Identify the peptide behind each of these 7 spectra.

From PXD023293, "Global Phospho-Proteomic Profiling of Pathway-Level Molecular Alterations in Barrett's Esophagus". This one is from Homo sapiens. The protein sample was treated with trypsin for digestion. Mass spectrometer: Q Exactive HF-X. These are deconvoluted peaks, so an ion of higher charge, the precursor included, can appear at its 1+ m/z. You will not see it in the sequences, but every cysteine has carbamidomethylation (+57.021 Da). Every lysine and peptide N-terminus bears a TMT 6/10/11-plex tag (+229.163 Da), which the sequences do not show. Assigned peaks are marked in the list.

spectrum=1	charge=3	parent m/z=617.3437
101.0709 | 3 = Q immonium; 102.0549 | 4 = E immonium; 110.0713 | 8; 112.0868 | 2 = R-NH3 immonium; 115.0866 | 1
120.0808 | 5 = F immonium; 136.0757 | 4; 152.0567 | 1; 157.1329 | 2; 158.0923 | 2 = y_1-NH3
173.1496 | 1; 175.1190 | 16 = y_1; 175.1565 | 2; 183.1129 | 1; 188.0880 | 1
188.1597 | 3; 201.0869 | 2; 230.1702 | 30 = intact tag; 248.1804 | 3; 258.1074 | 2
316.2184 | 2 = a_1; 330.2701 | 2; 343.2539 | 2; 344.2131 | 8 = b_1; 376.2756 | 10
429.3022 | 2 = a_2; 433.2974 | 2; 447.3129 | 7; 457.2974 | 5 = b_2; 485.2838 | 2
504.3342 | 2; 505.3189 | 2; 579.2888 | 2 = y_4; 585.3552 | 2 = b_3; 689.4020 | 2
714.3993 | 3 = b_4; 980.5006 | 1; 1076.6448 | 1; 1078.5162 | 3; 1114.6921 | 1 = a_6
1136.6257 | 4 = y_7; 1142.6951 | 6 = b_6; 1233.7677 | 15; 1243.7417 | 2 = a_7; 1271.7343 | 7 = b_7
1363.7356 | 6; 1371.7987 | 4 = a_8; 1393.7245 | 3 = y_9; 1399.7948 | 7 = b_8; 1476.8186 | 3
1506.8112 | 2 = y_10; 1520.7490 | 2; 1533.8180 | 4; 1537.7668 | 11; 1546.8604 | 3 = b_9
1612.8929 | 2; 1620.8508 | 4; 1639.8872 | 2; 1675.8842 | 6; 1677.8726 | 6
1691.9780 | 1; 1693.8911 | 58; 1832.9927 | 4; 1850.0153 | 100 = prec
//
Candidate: NLQEAKEQFER (near certain)
Modified residues: only the fixed ones | Precursor error: -0.4 ppm

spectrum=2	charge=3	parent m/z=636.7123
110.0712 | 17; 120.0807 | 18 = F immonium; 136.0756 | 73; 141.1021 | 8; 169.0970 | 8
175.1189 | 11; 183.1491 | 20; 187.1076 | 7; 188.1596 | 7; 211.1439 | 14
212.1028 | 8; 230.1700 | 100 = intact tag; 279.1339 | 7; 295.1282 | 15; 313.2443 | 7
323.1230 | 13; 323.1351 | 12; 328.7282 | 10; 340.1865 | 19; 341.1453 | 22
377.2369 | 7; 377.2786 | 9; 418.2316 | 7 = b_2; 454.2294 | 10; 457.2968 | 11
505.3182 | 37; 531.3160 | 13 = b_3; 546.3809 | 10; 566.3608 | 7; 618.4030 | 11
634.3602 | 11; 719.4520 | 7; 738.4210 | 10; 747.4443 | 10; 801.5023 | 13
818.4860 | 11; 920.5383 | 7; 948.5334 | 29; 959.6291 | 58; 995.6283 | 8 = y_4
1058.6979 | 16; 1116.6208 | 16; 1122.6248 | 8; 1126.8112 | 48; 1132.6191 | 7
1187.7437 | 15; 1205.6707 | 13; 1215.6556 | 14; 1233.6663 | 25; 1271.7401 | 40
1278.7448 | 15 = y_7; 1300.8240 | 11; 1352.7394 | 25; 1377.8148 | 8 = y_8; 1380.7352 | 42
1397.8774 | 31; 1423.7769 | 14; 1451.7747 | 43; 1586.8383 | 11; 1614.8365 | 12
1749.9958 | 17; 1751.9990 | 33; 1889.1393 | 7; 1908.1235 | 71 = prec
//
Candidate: MGIVGPEFKDK (very likely)
Modified residues: only the fixed ones | Precursor error: -0.4 ppm

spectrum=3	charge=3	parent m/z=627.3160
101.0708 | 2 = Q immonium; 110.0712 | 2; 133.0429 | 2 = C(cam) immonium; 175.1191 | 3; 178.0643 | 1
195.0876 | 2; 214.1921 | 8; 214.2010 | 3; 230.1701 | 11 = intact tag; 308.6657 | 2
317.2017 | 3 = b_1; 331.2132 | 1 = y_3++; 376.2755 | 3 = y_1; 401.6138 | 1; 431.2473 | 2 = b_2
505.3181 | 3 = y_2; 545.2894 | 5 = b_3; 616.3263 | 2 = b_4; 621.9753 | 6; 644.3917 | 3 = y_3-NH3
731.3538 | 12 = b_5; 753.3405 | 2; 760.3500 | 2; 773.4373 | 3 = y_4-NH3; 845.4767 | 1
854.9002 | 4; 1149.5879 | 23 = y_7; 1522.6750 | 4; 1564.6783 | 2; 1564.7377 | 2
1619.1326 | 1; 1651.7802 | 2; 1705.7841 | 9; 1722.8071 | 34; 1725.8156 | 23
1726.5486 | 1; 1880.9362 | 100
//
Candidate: SNNADCQAEREK (near certain)
Modified residues: only the fixed ones | Precursor error: +0.1 ppm

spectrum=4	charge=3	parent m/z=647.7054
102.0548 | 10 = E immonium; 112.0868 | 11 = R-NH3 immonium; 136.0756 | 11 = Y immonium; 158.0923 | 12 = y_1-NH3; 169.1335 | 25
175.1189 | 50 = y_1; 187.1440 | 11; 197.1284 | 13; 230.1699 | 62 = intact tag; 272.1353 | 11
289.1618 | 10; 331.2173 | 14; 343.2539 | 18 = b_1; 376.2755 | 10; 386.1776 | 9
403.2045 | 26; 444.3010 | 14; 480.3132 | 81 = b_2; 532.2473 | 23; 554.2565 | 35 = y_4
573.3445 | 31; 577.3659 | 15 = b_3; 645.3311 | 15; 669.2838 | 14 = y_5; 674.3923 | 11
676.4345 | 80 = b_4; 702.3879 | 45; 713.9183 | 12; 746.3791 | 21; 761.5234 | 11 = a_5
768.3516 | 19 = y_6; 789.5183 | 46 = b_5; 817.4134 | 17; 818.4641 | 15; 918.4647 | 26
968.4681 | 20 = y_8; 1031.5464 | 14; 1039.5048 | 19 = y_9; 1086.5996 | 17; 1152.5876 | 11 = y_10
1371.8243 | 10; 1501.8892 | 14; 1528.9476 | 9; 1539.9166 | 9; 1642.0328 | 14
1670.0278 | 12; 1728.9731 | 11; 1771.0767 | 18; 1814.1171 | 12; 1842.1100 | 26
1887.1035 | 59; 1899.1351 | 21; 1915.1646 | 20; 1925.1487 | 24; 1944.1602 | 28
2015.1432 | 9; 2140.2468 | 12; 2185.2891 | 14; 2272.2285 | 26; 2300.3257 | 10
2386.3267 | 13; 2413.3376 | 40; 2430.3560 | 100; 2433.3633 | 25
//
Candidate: LHPVILASIVDSYER (near certain)
Modified residues: only the fixed ones | Precursor error: +0.5 ppm

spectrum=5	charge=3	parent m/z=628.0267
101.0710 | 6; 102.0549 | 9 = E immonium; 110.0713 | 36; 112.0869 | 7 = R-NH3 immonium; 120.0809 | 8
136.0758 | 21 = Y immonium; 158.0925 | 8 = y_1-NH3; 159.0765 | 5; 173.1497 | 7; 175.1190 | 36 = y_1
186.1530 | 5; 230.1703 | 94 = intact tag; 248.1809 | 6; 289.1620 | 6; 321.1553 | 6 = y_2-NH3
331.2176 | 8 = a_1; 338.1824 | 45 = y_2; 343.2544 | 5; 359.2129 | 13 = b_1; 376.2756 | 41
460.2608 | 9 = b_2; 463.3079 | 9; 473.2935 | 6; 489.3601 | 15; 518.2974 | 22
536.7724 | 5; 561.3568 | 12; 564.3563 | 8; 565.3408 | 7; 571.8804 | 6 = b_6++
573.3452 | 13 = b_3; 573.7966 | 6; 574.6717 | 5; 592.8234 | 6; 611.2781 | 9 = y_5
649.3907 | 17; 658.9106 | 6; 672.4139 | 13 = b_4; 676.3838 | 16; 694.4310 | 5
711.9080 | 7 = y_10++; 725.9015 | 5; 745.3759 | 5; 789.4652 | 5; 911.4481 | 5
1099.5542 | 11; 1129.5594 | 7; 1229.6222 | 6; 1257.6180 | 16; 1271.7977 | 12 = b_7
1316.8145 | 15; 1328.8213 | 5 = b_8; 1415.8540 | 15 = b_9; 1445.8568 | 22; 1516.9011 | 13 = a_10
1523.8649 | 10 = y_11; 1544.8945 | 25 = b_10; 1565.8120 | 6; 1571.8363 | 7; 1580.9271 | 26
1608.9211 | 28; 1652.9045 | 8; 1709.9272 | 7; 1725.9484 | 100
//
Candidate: ETIVLKEGSEYR (near certain)
Modified residues: only the fixed ones | Precursor error: -1.6 ppm

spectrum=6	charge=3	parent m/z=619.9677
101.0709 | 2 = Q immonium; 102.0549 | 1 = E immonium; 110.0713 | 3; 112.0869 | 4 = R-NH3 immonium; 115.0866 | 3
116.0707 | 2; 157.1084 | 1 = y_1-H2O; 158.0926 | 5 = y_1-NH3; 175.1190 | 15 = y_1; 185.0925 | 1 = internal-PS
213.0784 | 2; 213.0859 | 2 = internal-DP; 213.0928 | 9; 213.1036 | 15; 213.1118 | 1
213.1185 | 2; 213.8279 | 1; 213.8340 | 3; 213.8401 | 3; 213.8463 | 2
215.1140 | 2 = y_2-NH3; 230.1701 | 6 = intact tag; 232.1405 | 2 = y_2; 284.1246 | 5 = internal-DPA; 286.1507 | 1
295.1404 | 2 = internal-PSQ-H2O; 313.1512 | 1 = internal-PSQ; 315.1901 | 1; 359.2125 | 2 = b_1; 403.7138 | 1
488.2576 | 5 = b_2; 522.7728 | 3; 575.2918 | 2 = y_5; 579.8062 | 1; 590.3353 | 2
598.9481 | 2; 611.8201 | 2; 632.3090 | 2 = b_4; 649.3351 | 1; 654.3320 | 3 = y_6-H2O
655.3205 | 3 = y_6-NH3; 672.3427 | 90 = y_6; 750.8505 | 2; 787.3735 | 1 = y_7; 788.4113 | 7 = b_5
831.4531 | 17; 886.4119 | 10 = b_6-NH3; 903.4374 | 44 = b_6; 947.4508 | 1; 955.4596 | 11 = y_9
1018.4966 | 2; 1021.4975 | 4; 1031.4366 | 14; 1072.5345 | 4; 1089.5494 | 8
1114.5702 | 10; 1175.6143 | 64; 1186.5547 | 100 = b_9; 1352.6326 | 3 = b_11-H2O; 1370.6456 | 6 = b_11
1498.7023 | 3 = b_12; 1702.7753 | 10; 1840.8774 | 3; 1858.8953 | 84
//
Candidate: EEGSRDPADPSQQGR (near certain)
Modified residues: only the fixed ones | Precursor error: -0.2 ppm

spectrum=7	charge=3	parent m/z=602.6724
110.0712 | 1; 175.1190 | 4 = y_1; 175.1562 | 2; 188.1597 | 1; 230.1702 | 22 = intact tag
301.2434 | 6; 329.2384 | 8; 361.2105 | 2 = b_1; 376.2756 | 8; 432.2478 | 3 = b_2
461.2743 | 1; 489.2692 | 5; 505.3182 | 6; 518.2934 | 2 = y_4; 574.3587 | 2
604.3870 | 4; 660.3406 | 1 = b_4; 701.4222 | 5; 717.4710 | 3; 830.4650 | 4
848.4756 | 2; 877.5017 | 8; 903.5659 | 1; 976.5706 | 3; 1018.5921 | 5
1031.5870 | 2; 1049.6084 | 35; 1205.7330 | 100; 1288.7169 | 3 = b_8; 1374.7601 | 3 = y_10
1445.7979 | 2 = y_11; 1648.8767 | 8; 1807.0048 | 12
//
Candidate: MAPMVGKDITER (very likely)
Modified residues: only the fixed ones | Precursor error: +0.5 ppm